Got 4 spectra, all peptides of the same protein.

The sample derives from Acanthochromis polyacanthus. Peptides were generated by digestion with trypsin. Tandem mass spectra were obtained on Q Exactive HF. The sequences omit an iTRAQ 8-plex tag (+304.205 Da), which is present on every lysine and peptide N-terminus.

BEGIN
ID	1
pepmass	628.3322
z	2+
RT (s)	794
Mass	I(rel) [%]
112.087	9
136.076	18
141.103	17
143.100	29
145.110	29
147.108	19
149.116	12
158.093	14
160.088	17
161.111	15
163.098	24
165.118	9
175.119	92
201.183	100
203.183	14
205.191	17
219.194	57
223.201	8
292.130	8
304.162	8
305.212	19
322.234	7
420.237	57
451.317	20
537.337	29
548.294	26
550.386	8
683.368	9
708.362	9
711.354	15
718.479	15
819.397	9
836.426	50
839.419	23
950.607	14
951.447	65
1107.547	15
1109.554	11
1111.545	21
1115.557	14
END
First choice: DQYQLER - 99%
Assignments: Imm-R-NH3 (112.087), Imm-Y (136.076), y1-NH3 (158.093), y1 (175.119), y2 (304.162), intact tag (305.212), b1 (420.237), b2 (548.294), a3 (683.368), y5 (708.362), b3 (711.354), y6-NH3 (819.397), y6 (836.426), b4 (839.419)

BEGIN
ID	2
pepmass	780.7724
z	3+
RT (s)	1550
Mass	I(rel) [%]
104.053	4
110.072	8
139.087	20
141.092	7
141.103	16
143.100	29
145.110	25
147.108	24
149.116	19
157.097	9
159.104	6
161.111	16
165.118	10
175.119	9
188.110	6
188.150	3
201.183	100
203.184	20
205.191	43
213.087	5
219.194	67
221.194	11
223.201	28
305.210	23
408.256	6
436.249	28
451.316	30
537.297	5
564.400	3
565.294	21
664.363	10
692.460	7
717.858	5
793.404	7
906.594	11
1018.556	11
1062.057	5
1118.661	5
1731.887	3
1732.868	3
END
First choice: MEVESSVRPDLTGALK - 99%
Assignments: Imm-M (104.053), intact tag (305.210), a1 (408.256), b1 (436.249), y1 (451.316), a2 (537.297), y2 (564.400), b2 (565.294), b3 (664.363), y4 (692.460), b10^2 (717.858), b4 (793.404), y6 (906.594), y8 (1118.661)

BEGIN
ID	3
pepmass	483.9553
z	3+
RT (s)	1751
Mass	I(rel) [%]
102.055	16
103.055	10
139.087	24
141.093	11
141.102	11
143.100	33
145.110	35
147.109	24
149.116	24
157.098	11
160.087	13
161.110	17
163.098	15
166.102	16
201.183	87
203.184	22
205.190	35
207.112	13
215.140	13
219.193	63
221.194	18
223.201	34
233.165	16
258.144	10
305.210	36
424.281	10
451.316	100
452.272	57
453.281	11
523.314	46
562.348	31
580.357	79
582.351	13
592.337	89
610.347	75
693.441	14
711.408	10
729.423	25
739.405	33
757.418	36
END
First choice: FASFIEK - 99%
Assignments: Imm-E (102.055), intact tag (305.210), a1 (424.281), y1 (451.316), b2 (523.314), y2-H2O (562.348), y2 (580.357), a3 (582.351), b3-H2O (592.337), b3 (610.347), y3 (693.441), a4 (729.423), b4-H2O (739.405), b4 (757.418)

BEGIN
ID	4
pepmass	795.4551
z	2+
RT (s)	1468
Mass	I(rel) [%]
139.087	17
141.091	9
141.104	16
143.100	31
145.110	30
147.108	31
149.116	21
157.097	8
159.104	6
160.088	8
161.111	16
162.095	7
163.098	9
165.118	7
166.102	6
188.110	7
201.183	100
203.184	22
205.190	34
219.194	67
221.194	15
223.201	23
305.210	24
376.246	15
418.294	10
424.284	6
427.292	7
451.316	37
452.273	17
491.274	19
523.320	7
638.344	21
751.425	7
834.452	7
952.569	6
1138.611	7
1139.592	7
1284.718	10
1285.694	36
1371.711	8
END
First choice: FADLTESAK - 99%
Assignments: intact tag (305.210), a1 (424.284), y1 (451.316), b1 (452.273), b2 (523.320), b3 (638.344), b4 (751.425), b5-H2O (834.452), y6 (952.569), y8 (1138.611), b8 (1139.592)

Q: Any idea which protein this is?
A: Peripherin (A0A3Q1EPX6).

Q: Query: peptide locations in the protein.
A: FASFIEK (134-140), DQYQLER (193-199), MEVESSVRPDLTGALK (280-295), FADLTESAK (320-328).

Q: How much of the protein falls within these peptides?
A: 8%, that is 39 of 498 residues.